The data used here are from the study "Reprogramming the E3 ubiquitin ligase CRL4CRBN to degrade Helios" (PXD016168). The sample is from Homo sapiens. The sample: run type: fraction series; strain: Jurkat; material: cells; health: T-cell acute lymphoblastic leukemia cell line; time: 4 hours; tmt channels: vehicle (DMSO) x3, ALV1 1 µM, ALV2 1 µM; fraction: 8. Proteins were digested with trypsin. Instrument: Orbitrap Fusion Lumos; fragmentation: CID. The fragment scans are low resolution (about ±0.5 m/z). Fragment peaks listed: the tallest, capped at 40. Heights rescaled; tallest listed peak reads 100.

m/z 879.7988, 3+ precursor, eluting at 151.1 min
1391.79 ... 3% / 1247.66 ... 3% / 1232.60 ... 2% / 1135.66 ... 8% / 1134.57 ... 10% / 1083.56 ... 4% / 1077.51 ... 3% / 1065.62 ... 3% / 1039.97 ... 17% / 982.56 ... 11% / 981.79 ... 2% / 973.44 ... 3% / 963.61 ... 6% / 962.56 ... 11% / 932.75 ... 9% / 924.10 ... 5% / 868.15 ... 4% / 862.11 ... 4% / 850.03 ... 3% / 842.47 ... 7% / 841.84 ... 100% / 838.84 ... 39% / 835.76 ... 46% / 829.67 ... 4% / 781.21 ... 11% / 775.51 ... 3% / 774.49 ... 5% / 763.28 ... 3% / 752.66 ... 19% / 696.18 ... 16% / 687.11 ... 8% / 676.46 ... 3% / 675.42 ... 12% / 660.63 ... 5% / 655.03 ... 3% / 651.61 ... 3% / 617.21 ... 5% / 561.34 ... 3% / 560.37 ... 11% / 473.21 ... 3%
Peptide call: (tmt)-DRPSFSEIASALGDSTVDSK(tmt)P
Confidence in the match: 99%
Matched intensity: 72%
Organism: Homo sapiens
Neutral mass: 2636.375 Da
Annotation:
1391.79 ... 3% = ? / 1247.66 ... 3% = y_10 / 1232.60 ... 2% = b_9 / 1135.66 ... 8% = y_9 isotope / 1134.57 ... 10% = y_9 / 1083.56 ... 4% = ? / 1077.51 ... 3% = y_8 / 1065.62 ... 3% = ? / 1039.97 ... 17% = b_18 2+ / 982.56 ... 11% = ? / 981.79 ... 2% = ? / 973.44 ... 3% = ? / 963.61 ... 6% = y_7 isotope / 962.56 ... 11% = y_7 / 932.75 ... 9% = b_16 2+ / 924.10 ... 5% = ? / 868.15 ... 4% = ? / 862.11 ... 4% = ? / 850.03 ... 3% = ? / 842.47 ... 7% = ? / 841.84 ... 100% = b_20 3+ / 838.84 ... 39% = b_14 2+ / 835.76 ... 46% = ? / 829.67 ... 4% = ? / 781.21 ... 11% = b_13 2+ / 775.51 ... 3% = y_5 isotope / 774.49 ... 5% = y_5 / 763.28 ... 3% = ? / 752.66 ... 19% = b_12 2+ / 696.18 ... 16% = b_11 2+ / 687.11 ... 8% = b_11-H2O 2+ / 676.46 ... 3% = y_4 isotope / 675.42 ... 12% = y_4 / 660.63 ... 5% = b_10 2+ / 655.03 ... 3% = ? / 651.61 ... 3% = ? / 617.21 ... 5% = ? / 561.34 ... 3% = y_3 isotope / 560.37 ... 11% = y_3 / 473.21 ... 3% = ?